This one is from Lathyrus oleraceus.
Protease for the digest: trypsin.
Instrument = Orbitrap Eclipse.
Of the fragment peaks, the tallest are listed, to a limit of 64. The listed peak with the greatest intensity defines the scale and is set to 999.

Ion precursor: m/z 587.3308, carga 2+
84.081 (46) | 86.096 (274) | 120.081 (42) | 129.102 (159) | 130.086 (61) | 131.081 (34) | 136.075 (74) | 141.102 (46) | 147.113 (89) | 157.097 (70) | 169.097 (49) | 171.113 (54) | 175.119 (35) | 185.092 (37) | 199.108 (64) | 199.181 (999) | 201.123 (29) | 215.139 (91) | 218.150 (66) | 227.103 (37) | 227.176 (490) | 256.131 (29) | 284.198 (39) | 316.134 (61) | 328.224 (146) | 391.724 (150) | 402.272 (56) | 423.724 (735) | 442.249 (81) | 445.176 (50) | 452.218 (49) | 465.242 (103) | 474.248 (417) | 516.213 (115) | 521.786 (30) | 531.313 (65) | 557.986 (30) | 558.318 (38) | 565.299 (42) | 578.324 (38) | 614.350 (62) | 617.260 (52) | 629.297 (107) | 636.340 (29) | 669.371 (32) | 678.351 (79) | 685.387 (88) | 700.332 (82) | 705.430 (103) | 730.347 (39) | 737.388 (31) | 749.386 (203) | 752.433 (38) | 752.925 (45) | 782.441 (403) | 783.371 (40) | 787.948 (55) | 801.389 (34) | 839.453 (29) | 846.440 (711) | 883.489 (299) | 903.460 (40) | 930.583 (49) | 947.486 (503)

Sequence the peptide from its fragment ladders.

The precursor sits at m/z 587.3308 with charge 2+, so the neutral mass is 1172.647 Da.

Reading the y ions from the C-terminus, with water plus a proton (19.018) as the start:
y1 147.113: +128.095 = K
y2 218.150: +71.037 = A
y4 402.272: +184.122 = perhaps A + L/I (order unknown)
y5 531.313: +129.041 = E
y6 678.351: +147.038 = M(+15.99)
y7 749.386: +71.035 = A
y8 846.440: +97.054 = P
y9 947.486: +101.046 = T
Gap from the last y ion to MH+: 226.17 = possibly L/I + L/I

b series, N-terminal residue first, counted from a proton (1.007):
b2 227.176: +226.169 = possibly L/I + L/I
b3 328.224: +101.048 = T

The steps fix {226.169}TPAM[Oxidation]E{184.122}AK, where a mass stands for residues that they leave open.

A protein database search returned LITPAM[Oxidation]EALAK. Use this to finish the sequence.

Gap 226.169 -> LI (226.168)
Gap 184.122 -> AL (184.121)
Whole peptide: calculated 1172.647 Da, measured 1172.647.

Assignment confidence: 99%
Annotated peaks: 84.081 = immonium K-NH3, 86.096 = immonium L/I, 129.102 = y1-H2O, 130.086 = y1-NH3, 141.102 = int PA-CO, 147.113 = y1, 169.097 = int PA, 171.113 = int TP-CO, 199.108 = int TP, 199.181 = a2, 201.123 = y2-NH3, 215.139 = int IT, 218.150 = y2, 227.176 = b2, 316.134 = int PAM[Oxidation], 328.224 = b3, 391.724 = y8-CH4SO 2+, 402.272 = y4, 423.724 = y8 2+, 442.249 = y9-CH4SO 2+, 445.176 = int PAM[Oxidation]E, 465.242 = y9-H2O 2+, 474.248 = y9 2+, 516.213 = int PAM[Oxidation]EA, 521.786 = y10-H2O 2+, 531.313 = y5, 578.324 = prec-H2O 2+, 614.350 = y6-CH4SO, 629.297 = int PAM[Oxidation]EAL, 678.351 = y6, 685.387 = y7-CH4SO, 749.386 = y7, 782.441 = y8-CH4SO, 846.440 = y8, 883.489 = y9-CH4SO, 947.486 = y9